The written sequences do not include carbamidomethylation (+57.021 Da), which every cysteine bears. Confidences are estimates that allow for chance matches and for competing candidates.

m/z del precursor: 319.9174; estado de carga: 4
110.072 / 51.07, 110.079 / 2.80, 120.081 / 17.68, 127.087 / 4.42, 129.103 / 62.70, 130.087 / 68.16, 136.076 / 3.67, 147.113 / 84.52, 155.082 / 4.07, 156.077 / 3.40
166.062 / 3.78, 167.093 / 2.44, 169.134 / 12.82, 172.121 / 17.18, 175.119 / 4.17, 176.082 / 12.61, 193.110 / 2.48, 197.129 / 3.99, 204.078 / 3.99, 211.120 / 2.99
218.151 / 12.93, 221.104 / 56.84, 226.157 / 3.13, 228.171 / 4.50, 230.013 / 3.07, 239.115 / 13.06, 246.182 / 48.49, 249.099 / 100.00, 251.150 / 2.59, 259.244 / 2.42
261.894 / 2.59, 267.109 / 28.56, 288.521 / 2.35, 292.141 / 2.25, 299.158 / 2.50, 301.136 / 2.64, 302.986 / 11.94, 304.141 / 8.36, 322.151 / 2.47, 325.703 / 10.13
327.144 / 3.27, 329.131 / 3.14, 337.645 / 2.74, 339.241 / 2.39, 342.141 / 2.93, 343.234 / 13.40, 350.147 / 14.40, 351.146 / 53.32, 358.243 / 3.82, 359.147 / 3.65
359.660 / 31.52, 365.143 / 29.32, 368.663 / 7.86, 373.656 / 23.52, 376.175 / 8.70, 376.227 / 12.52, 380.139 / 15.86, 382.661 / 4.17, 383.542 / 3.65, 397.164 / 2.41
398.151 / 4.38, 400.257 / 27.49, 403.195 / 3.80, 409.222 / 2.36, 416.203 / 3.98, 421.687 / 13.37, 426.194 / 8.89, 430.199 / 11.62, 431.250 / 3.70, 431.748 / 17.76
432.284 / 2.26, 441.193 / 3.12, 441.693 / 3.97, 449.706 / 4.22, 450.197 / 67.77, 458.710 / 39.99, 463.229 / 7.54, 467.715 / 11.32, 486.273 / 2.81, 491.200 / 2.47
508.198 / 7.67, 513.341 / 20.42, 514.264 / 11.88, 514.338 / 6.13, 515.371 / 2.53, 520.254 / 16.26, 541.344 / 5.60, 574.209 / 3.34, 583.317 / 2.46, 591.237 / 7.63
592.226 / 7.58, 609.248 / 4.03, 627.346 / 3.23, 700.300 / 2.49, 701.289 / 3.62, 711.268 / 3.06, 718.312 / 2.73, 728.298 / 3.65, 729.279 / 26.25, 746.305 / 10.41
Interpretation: EHMQTHLGPVK
Confidence: high
Next best: none
Monoisotopic mass: 1275.6394 Da; Mass error: +0.9 ppm; Share of listed intensity explained: 57%; Bonds covered: 9 of 10; Neutral mass: 1275.640 Da; Order taken from the database: E1-H2
Assignments: [(147.11, "y1+"), (246.18, "y2+"), (343.23, "y3+"), (172.12, "y3++"), (400.26, "y4+"), (513.34, "y5+"), (325.70, "y6++"), (376.23, "y7++"), (267.11, "b2+"), (398.15, "b3+"), (382.66, "b6++"), (467.72, "b8++"), (129.10, "y1-H2O+"), (130.09, "y1-NH3+"), (228.17, "y2-H2O+"), (431.25, "y8-H2O++"), (431.75, "y8-NH3++"), (249.10, "b2-H2O+"), (380.14, "b3-H2O+"), (508.20, "b4-H2O+"), (609.25, "b5-H2O+"), (746.31, "b6-H2O+"), (373.66, "b6-H2O++"), (430.20, "b7-H2O++"), (458.71, "b8-H2O++"), (239.12, "a2+"), (127.09, "internal GP-CO"), (155.08, "internal GP"), (169.13, "internal PV-CO"), (197.13, "internal PV"), (251.15, "internal HL"), (397.16, "internal HMQ"), (409.22, "internal THLG"), (110.07, "immonium H")]

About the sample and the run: Sample: Homo sapiens. Enzyme: trypsin. Fragmentation was done with HCD.